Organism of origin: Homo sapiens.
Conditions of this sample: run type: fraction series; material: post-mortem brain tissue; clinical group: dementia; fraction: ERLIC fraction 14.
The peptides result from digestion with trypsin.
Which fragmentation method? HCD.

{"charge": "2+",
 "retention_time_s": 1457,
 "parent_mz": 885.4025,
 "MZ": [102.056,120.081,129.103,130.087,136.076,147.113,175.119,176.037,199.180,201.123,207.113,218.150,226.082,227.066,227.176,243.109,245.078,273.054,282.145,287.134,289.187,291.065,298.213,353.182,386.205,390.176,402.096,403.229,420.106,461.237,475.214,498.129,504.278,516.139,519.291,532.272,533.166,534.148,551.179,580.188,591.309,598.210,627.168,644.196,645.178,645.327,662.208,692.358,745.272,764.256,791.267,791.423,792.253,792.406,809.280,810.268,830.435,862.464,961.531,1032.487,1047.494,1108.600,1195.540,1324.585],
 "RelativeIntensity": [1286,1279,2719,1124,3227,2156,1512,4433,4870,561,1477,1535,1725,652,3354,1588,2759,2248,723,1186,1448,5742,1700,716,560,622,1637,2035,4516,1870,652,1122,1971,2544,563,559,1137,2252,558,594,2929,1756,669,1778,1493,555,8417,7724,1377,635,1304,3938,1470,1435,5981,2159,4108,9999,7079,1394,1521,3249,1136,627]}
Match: [Carbamyl]-MDENEFVAVTSTNAAK
Probability correct: 0.99
Molecular formula: C73H116N20O29S; Monoisotopic mass: 1768.7938 Da; Precursor error: -1.9 ppm; Cleavages seen: 12 of 15; Source protein: Dihydropyrimidinase-related protein 4 (DPYSL4, O14531); Measured neutral mass: 1768.790 Da
Assignments:
| m/z | ion |
|---|---|
| 862.464 | y9 |
| 662.208 | b5 |
| 692.358 | y7 |
| 961.531 | y10 |
| 809.280 | b6 |
| 791.423 | y8 |
| 1108.600 | y11 |
| 591.309 | y6 |
| 245.078 | int. DE |
| 129.103 | y1-H2O |
| 516.139 | b4-NH3 |
| 147.113 | y1 |
| 403.229 | y4 |
| 504.278 | y5 |
| 644.196 | b5-H2O |
| 218.150 | y2 |
| 645.178 | b5-NH3 |
| 792.253 | b6-NH3 |
| 289.187 | y3 |
| 791.267 | b6-H2O |
| 102.056 | immonium E |
| 120.081 | immonium F |
| 287.134 | int. TNA |
| 533.166 | b4 |
| 130.087 | y1-NH3 |
| 227.066 | int. DE-H2O |
| 201.123 | y2-NH3 |
| 386.205 | y4-NH3 |